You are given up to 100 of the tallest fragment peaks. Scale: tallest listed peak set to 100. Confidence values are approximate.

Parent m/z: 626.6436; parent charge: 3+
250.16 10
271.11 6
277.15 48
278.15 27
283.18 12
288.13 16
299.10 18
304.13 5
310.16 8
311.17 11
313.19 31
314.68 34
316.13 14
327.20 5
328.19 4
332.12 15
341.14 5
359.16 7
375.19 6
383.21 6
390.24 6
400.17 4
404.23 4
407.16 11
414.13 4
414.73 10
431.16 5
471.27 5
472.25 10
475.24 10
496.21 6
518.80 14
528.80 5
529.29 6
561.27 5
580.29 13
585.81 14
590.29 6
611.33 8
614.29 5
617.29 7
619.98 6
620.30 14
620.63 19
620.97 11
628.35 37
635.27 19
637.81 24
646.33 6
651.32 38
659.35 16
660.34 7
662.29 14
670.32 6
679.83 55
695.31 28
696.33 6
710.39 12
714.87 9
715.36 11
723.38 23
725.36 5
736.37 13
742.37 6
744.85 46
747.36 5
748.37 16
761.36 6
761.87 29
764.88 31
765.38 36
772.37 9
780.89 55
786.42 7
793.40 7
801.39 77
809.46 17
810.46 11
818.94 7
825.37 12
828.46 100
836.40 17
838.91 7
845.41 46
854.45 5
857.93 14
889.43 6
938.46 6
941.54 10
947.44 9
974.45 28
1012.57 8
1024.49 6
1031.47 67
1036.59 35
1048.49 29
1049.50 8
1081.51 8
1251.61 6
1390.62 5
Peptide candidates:
1) YLLVDDKGPEIC[+57.0215]WNR | confident
Modifications: carbamidomethylation on C12
Calculated mass: 1876.9142 Da
Precursor mass error: -2.8 ppm
Intensity explained: 25%
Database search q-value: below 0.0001
Order not shown by the fragments: P9-I11, W13-R15
What each peak is: 277.15 (b2), 283.18 (int KGP), 359.16 (int DDK), 390.24 (b3), 475.24 (y3), 580.29 (y9(2+)), 620.97 (precursor-17(3+)), 635.27 (y4), 637.81 (y10(2+)), 695.31 (y11(2+)), 744.85 (y12(2+)), 801.39 (y13(2+)), 857.93 (y14(2+)), 974.45 (y7), 1031.47 (y8)
Likely interfering peptide: DSFGLGPGVTWDRPDMK, charge 3, m/z 626.64; its peaks: 278.15 (y2), 407.16 (b4), 646.33 (y5), 761.36 (y6), 947.44 (y7), 1048.49 (y8)

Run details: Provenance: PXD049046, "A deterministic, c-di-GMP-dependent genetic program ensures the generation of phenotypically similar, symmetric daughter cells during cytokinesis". The sample was taken from Myxococcus xanthus. The sample: material: cells; treatment: biotin 100 µM and cephalexin 35 µg/ml; time: 4 h; medium: 1% CTT liquid medium; extract: streptavidin enrichment of biotinylated proteins, on-bead tryptic digest. The protein sample was treated with trypsin for digestion. Run on Orbitrap Exploris 480, fragmented with HCD.